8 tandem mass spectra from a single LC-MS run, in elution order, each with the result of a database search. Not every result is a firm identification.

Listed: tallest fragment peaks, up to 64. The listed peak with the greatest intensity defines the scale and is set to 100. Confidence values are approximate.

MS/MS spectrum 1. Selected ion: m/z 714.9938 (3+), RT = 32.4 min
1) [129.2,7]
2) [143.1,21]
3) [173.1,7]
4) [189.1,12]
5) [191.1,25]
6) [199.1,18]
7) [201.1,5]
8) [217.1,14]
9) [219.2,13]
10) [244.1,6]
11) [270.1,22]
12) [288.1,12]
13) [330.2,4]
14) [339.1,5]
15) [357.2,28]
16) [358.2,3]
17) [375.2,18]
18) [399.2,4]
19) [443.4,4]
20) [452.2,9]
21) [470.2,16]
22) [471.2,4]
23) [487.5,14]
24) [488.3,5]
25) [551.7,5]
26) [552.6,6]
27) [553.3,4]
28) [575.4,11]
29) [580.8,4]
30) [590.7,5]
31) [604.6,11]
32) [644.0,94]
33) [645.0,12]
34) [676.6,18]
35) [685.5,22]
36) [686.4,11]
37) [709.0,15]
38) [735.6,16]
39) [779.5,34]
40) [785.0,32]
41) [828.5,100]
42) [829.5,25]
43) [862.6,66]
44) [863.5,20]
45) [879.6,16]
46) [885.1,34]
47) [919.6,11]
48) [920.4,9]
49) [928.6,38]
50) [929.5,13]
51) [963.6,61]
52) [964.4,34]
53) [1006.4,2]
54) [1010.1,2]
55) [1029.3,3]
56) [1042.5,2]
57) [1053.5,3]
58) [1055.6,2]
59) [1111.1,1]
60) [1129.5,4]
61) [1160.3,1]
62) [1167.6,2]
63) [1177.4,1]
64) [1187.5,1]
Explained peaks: 189.1 is a2, 199.1 is b2-H2O, 217.1 is b2, 244.1 is y2-H2O, 270.1 is b3-H2O, 288.1 is b3, 357.2 is b4-H2O, 358.2 is b4-H2O isotope, 375.2 is b4, 470.2 is b5-H2O, 471.2 is b5-H2O isotope, 487.5 is y9++, 551.7 is y10++, 552.6 is y15+++, 575.4 is b6, 644.0 is y12++, 676.6 is b7 or y19+++, 685.5 is y13-H3PO4++, 709.0 is p-H2O+++, 779.5 is y15-H3PO4++, 785.0 is y14++, 828.5 is y15++, 879.6 is y17-H3PO4++, 885.1 is y16++, 919.6 is y17-H2O++, 928.6 is y17++, 963.6 is y18++
Possible identities:
* DTASLSTT(+79.97)PSESPRAQATSR (confidence 0.95)
Mods: phosphorylation on T8
Matched intensity: 65%
Taxon: Mus musculus

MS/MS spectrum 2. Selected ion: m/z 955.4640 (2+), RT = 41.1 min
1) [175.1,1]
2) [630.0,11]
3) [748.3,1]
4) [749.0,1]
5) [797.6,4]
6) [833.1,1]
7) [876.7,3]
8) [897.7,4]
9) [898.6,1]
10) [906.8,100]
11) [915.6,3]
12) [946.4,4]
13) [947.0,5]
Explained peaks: 175.1 is y1, 630.0 is y10++, 797.6 is y13++, 906.8 is p-H3PO4++, 946.4 is p-H2O++
Possible identities:
* SASAPAS(+79.97)PREMISLKER (confidence 0.70)
* SASAPASPREMIS(+79.97)LKER (confidence 0.10)

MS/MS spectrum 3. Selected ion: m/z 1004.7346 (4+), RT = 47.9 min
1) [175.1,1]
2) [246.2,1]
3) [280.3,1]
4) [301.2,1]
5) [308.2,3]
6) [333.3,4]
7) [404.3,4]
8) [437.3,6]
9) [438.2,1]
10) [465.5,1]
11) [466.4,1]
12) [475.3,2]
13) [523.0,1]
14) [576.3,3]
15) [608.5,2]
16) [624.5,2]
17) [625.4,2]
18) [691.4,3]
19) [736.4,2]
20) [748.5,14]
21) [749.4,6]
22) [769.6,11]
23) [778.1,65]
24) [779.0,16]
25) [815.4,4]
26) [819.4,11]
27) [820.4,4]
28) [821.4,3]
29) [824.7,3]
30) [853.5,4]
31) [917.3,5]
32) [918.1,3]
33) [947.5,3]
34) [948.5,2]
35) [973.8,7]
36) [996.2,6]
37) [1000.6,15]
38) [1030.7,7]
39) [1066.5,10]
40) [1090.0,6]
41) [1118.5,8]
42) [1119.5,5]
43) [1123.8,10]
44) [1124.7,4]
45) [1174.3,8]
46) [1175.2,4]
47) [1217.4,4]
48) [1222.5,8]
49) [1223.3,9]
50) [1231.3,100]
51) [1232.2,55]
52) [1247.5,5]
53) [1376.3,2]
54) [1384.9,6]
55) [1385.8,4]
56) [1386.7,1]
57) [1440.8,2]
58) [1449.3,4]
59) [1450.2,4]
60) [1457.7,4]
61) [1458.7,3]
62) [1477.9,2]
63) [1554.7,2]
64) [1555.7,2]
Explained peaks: 175.1 is y1, 246.2 is y2, 333.3 is y3, 404.3 is y4, 475.3 is y5, 576.3 is y6, 691.4 is y7, 748.5 is y8, 749.4 is y8 isotope, 778.1 is y16++, 819.4 is y9, 820.4 is y9 isotope, 824.7 is b14++, 917.3 is b16++, 947.5 is y10, 1030.7 is b18++, 1066.5 is b29+++ or y32-NH3+++, 1118.5 is y12, 1119.5 is y12 isotope, 1123.8 is b20++, 1174.3 is b21++, 1231.3 is b22++, 1247.5 is y13, 1384.9 is b25++, 1449.3 is b26++, 1457.7 is y15, 1458.7 is y15 isotope, 1554.7 is y16, 1555.7 is y16 isotope
Possible identities:
* FREIQQELSSGRSEGQLNGETNPPIEGNQAGDTAASAR selected as M+1 (confidence 0.85)
Mods: none
Matched intensity: 60%
Taxon: Mus musculus

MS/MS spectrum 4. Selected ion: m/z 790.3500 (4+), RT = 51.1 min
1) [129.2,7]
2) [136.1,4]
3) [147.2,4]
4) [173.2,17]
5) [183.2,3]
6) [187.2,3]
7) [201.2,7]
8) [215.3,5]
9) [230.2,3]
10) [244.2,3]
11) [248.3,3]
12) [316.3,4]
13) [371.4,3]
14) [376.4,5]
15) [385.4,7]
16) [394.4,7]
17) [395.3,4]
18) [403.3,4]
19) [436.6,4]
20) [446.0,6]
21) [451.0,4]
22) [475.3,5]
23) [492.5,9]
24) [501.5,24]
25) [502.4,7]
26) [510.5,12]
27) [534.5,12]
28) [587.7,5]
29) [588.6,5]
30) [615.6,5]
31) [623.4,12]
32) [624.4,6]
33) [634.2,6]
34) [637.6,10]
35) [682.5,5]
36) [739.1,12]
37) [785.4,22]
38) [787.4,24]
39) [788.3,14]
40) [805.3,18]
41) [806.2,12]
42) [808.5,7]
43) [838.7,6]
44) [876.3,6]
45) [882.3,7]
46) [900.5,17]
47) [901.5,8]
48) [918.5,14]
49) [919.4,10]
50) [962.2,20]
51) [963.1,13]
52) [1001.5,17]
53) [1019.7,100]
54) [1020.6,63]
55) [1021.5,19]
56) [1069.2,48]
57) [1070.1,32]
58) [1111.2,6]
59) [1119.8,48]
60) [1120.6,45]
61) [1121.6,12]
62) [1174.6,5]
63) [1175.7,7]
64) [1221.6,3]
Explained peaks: 129.2 is y1-H2O, 136.1 is imm Y, 147.2 is y1, 230.2 is y2-H2O, 248.3 is y2, 316.3 is b5++, 376.4 is y6++, 403.3 is b7++, 501.5 is b9-H2O++, 510.5 is b9++, 623.4 is y5, 624.4 is y5 isotope, 637.6 is y11++, 785.4 is y21+++, 787.4 is b7-H2O, 788.3 is b7-H2O isotope, 805.3 is b7, 806.2 is b7 isotope, 808.5 is y7, 900.5 is b8-H2O, 901.5 is b8-H2O isotope, 918.5 is b8, 919.4 is b8 isotope, 1001.5 is b9-H2O, 1019.7 is b9, 1174.6 is y10, 1175.7 is b21++
Possible identities:
* ESYHNSSITVDCDQCAMVTQHGKPMFTK selected as M+1 (confidence 0.85)
Mods: none
Matched intensity: 44%
Taxon: Mus musculus

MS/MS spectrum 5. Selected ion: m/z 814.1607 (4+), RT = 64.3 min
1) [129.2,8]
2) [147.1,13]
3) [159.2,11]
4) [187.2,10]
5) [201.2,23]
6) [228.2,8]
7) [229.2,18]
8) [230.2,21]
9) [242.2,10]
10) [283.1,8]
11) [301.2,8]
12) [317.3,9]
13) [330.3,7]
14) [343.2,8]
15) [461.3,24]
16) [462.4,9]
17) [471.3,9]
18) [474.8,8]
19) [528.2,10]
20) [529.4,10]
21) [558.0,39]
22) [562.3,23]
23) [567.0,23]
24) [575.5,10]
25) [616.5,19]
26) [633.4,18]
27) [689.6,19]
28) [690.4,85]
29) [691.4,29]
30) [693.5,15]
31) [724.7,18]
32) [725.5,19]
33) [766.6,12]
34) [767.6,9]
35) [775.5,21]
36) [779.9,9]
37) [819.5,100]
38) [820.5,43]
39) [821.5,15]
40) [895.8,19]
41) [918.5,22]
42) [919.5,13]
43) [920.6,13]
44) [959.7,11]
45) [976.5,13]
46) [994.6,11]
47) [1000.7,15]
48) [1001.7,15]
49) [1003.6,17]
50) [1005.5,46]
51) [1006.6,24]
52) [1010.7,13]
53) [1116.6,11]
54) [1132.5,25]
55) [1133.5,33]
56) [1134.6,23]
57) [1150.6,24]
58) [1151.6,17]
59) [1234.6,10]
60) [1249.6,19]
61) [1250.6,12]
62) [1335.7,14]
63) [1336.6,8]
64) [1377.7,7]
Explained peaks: 129.2 is y1-H2O, 147.1 is y1, 159.2 is y3++, 201.2 is a2, 228.2 is y2-H2O, 229.2 is b2, 317.3 is y3 or y7++, 330.3 is b3, 461.3 is y5, 462.4 is y5 isotope, 529.4 is b5, 562.3 is y6, 616.5 is y7-NH3 or b12-H2O++, 633.4 is y7, 689.6 is b13++, 690.4 is y8, 691.4 is y8 isotope, 775.5 is b15++, 779.9 is y16-H2O++, 819.5 is y9, 820.5 is y9 isotope, 918.5 is y10, 919.5 is y10 isotope, 976.5 is b9, 1001.7 is b19-H2O++, 1005.5 is y11, 1006.6 is y11 isotope, 1010.7 is b19++, 1132.5 is b11-H2O, 1133.5 is y12, 1134.6 is y12 isotope, 1150.6 is b11, 1151.6 is b11 isotope, 1234.6 is y13, 1249.6 is b12, 1250.6 is b12 isotope, 1335.7 is y14, 1336.6 is y14 isotope, 1377.7 is b13
Possible identities:
* DLTQAKN(+0.98)GFSSVQATQLQTTQSVEGATGSAVK (confidence 0.95)
Mods: deamidation on N7
Matched intensity: 71%

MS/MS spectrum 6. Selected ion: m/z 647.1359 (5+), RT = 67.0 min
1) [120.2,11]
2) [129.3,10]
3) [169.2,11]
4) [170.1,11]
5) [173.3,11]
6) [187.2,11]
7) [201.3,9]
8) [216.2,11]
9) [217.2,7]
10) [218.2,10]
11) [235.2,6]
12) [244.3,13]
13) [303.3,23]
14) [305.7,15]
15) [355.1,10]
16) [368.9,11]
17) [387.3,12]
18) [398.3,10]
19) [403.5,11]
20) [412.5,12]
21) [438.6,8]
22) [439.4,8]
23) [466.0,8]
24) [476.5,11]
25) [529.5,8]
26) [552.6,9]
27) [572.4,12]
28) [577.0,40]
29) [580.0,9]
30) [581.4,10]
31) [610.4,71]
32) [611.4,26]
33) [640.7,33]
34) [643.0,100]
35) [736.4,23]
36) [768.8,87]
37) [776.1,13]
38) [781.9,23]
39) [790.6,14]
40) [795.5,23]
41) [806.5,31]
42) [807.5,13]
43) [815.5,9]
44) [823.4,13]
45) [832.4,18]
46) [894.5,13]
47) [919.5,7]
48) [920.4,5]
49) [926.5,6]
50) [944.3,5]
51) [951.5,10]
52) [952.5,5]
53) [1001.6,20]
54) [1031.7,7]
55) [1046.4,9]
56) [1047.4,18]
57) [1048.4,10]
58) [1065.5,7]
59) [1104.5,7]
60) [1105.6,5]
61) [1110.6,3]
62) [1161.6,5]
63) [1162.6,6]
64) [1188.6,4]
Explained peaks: 216.2 is b3, 235.2 is b5++, 244.3 is y2, 305.7 is y6++, 368.9 is b8++, 398.3 is y4-H2O, 412.5 is b9++, 476.5 is b11++, 610.4 is y6, 611.4 is y6 isotope, 640.7 is b14++, 736.4 is b8, 795.5 is a9, 806.5 is y8, 807.5 is y8 isotope, 823.4 is b9, 832.4 is y17++ or b18-H2O++, 894.5 is b10, 951.5 is b11, 952.5 is b11 isotope, 1104.5 is y11, 1105.6 is y11 isotope
Possible identities:
* GASRPPAVSAGLNTAMSITASEGPNSPVPPTAPK selected as M+1 (confidence 0.85)
Mods: none
Matched intensity: 38%
Taxon: Mus musculus

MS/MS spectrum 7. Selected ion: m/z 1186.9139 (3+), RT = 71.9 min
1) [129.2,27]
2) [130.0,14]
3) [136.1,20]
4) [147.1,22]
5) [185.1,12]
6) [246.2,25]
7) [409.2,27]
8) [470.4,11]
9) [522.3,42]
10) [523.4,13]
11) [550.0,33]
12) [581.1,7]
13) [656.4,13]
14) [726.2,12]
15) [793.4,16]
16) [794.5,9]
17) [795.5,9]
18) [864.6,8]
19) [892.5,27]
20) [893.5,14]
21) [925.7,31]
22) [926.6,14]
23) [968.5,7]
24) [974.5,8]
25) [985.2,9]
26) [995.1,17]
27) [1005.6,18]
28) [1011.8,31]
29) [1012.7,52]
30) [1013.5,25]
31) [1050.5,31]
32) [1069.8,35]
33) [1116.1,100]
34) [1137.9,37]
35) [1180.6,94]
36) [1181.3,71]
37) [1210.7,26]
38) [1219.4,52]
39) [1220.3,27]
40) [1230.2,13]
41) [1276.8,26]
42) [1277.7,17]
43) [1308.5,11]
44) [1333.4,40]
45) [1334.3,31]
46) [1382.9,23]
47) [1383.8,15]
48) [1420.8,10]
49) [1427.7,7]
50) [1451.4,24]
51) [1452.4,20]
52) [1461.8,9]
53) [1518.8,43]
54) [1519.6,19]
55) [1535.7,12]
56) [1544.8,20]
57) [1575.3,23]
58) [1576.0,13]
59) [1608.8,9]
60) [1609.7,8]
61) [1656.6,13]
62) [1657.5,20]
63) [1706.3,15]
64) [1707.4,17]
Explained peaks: 129.2 is y1-H2O, 136.1 is imm Y, 147.1 is y1, 185.1 is a2, 246.2 is y2, 409.2 is y3, 470.4 is b4, 522.3 is y4, 523.4 is y4 isotope, 550.0 is y9++, 656.4 is b6, 793.4 is b7, 794.5 is b7 isotope, 864.6 is a8, 892.5 is b8, 893.5 is b8 isotope, 925.7 is b25+++ or y15++, 1005.6 is b9, 1011.8 is y17++, 1050.5 is b28+++, 1069.8 is y18++, 1116.1 is y29+++, 1137.9 is b30+++, 1180.6 is p-H2O+++, 1210.7 is y21-H2O++, 1219.4 is y21++, 1333.4 is y23++, 1420.8 is b13, 1518.8 is b27++, 1535.7 is b14, 1544.8 is y27++, 1575.3 is b28++, 1656.6 is b29++, 1706.3 is b30++
Possible identities:
* LVKEGEHVIDQGDDGDN(+0.98)FYVIDRGTFDIYVK selected as M+1 (confidence 0.65)
* LVKEGEHVIDQGDDGDNFYVIDRGTFDIYVK selected as M+2 (confidence 0.20)
Taxon: Mus musculus

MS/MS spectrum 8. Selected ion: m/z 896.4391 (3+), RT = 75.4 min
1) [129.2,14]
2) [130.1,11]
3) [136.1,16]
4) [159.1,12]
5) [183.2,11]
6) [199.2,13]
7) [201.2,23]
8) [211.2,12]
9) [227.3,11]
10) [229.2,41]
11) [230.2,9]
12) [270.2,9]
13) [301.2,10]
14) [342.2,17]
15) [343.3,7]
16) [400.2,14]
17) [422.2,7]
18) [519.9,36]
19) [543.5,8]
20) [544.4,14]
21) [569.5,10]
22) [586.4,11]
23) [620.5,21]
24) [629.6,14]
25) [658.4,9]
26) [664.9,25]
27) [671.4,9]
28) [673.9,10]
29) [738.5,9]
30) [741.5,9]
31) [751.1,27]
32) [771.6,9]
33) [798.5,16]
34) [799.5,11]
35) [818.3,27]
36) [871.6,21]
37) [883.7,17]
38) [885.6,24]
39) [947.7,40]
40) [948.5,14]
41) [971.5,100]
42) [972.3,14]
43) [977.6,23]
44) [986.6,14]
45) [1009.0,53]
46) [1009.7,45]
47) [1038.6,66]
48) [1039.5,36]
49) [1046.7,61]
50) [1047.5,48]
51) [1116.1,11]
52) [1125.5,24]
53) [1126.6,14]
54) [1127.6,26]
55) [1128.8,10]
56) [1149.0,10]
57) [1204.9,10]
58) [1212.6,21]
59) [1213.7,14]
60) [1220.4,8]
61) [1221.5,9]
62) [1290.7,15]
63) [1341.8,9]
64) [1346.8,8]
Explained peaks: 159.1 is a2, 301.2 is y3, 400.2 is y4, 519.9 is y11++, 544.4 is b10++, 586.4 is y6, 664.9 is b13-H2O++, 671.4 is b6 or y14++, 673.9 is b13++, 738.5 is b14++, 818.3 is b7, 986.6 is b9, 1009.0 is y21++, 1038.6 is y11, 1039.5 is y11 isotope, 1125.5 is y12, 1126.6 is y12 isotope, 1212.6 is y13, 1213.7 is y13 isotope, 1341.8 is y14, 1346.8 is b13
Possible identities:
* DASFHIFPATSTAESSPAANVSVVD(-18.01)GK (confidence 0.85)
Mods: dehydration on D25
Matched intensity: 34%
Taxon: Mus musculus

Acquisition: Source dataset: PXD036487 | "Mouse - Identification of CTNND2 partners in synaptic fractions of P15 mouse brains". The sample material stems from Mus musculus. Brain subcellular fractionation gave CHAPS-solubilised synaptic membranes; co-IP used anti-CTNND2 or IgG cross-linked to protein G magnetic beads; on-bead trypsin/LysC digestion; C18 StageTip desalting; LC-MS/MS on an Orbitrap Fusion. Experimental condition: strain: Swiss; material: brain synaptic membrane fraction; time: postnatal day 15. The digestion used trypsin. Precursors were fragmented using HCD; instrument: Orbitrap Fusion. Fragments were measured at unit resolution, so match them within 0.5 m/z.